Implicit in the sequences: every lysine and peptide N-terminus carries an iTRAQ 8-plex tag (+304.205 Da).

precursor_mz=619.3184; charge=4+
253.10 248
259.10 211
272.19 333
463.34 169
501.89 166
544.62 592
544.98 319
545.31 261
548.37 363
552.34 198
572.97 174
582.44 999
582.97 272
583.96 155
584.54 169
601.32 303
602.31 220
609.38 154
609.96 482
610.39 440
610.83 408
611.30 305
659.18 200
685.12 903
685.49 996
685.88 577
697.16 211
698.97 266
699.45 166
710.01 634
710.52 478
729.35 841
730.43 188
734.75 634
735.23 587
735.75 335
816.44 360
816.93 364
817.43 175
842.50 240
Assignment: no reliable match
Observed mass: 2473.244 Da

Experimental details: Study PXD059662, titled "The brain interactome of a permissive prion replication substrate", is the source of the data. The sample analysed here came from Mus musculus. Recorded for this sample: material: brain; treatment: in vivo formaldehyde crosslinking (transcardiac perfusion); extract: anti-PrP immunoprecipitation eluate (HuM-D18 Fab), tryptic peptides. Peptides were generated by digestion with trypsin. MS2 spectra: CID, acquired on Orbitrap Fusion. Expect fragment mass errors of up to 0.5 m/z.